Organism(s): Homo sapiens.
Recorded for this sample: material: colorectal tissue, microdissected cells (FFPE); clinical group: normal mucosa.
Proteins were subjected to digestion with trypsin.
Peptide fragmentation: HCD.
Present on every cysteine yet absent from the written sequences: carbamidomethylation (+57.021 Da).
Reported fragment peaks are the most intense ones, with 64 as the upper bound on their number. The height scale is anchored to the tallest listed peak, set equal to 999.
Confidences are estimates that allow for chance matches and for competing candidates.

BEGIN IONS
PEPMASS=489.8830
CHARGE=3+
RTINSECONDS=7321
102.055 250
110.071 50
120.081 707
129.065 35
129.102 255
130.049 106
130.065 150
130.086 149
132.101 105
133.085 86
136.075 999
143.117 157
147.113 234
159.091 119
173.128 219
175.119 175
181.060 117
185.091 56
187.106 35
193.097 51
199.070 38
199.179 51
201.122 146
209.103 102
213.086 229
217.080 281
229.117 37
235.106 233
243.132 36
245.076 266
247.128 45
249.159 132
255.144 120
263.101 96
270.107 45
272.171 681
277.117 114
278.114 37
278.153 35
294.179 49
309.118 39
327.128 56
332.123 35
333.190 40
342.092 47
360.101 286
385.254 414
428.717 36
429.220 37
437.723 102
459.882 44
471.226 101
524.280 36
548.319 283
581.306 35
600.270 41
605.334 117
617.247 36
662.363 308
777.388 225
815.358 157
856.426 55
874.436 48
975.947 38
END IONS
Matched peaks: immonium E = 102.055, immonium F = 120.081, immonium Y = 136.075, y1 = 175.119, int SP = 185.091, int PD = 213.086, a2 = 217.080, int FS = 235.106, b2 = 245.076, y2-NH3 = 255.144, int DF = 263.101, int PDG = 270.107, y2 = 272.171, int GGY = 278.114, int PDGG = 327.128, b3-H2O = 342.092, b3 = 360.101, y3 = 385.254, y8-H2O++ = 428.717, y8-H2O++ iso1 = 429.220, y8++ = 437.723, y4 = 548.319, y5 = 605.334, y6 = 662.363, y7 = 777.388, y8-H2O = 856.426, y8 = 874.436
Candidate: DEDFSPDGGYIPR
Est. probability: 99%
Mods: none | Elemental formula: C64H90N16O24 | Mass error: -2.9 ppm | Bonds covered: 10 of 12 | Species: Homo sapiens | Order not shown by the fragments: D1-E2, F4-S5